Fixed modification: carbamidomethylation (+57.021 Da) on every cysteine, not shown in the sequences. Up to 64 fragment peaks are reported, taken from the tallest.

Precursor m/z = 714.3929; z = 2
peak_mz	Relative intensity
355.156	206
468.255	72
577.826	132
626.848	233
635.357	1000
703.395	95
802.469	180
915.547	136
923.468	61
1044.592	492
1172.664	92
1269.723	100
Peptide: SAPQELVQEVLSK
Est. probability: 99%
Modifications: none
Chemical formula: C62H106N16O22
Calculated monoisotopic mass: 1426.7668 Da
Precursor mass error: +3.1 ppm
Bonds covered: 6 of 12
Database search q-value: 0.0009
Termini: one end was not made by the enzyme
Peak assignments:
- 703.40: y6
- 802.47: y7
- 915.55: y8
- 1044.59: y9
- 1172.66: y10
- 1269.72: y11
- 635.36: y11++
- 577.83: y10-H2O++
- 626.85: y11-NH3++

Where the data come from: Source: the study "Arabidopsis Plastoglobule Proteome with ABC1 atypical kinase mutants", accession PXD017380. The biological source of the sample is Arabidopsis thaliana. Recorded for this sample: strain: Col-0; time: 2.5 weeks growth; medium: soil, 16 hour photoperiod. Protease: trypsin. Spectra were acquired on Q Exactive.